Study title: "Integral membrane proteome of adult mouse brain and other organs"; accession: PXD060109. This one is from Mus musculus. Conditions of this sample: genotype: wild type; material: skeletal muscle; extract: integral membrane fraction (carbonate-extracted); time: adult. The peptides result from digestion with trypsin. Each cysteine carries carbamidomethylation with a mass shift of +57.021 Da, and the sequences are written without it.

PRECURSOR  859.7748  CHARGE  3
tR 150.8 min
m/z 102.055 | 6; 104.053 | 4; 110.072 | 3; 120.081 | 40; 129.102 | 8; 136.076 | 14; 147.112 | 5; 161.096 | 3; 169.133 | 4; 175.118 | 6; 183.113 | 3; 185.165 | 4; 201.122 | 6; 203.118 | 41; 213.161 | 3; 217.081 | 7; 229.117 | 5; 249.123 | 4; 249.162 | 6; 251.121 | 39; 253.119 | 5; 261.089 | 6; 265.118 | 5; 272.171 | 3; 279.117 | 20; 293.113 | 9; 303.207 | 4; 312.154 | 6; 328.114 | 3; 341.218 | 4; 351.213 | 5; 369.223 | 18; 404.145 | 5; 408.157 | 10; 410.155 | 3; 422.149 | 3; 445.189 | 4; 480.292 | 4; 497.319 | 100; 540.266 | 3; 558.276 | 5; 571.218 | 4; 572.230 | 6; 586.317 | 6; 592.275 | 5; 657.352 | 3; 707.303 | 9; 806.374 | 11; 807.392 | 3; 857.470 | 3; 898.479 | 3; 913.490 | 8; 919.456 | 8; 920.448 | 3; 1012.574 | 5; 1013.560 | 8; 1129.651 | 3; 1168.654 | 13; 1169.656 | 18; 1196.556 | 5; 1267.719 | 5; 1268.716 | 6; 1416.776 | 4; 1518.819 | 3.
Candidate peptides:
  SEVELVQIVIDGVNYLVDCEK[Formyl]K (prob. 30%)
  SEVELVQIVIDGVNYLVDCEKK[Formyl] (prob. 10%)
Ion assignments for the leading candidate:
m/z 136.076: Y immonium
m/z 806.374: y6
m/z 707.303: y5
m/z 919.456: y7
m/z 129.102: y1-H2O
m/z 217.081: b2
m/z 102.055: E immonium
m/z 1196.556: y9
m/z 558.276: b5
m/z 592.275: y4
m/z 147.112: y1
m/z 445.189: b4
m/z 303.207: y2
m/z 898.479: b8
m/z 657.352: b6
m/z 540.266: b5-H2O